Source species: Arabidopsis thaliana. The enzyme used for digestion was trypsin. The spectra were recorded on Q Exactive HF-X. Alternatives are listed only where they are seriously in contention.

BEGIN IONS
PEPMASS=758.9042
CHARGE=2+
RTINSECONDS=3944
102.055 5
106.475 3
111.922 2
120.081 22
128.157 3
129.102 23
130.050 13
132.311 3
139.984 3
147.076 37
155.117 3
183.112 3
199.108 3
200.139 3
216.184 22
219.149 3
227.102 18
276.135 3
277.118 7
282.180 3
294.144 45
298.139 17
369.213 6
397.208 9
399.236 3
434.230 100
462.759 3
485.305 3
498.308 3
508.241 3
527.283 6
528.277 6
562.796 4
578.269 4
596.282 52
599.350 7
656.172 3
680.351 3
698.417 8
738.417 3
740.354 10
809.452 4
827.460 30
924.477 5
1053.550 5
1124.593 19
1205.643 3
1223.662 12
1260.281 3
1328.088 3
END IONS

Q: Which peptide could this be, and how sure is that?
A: VTVKGNVEPEAVFQ (confident, 99%)

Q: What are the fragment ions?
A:
ion	m/z
y(1)	147.076
y(2)	294.144
b(5)	485.305
b(6)	599.350
b(7)	698.417
b(8)	827.460
b(9)(2+)	462.759
b(10)	1053.550
b(10)(2+)	527.283
b(11)	1124.593
b(11)(2+)	562.796
b(12)	1223.662
y(1)-NH3	130.050
y(2)-H2O	276.135
y(2)-NH3	277.118
b(2)-H2O	183.112
b(3)-H2O	282.180
b(8)-H2O	809.452
b(12)-H2O	1205.643
int(EP-CO)	199.108
int(EP)	227.102
int(PEA)	298.139
int(PEAV)	397.208
int(VKGN)	399.236
immonium E	102.055
immonium F	120.081

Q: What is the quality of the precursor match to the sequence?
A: The calculated m/z comes out at 758.9039, for an error of +0.4 ppm.

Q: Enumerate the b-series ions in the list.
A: b5, b6, b7, b8, b9, b10, b11 and b12.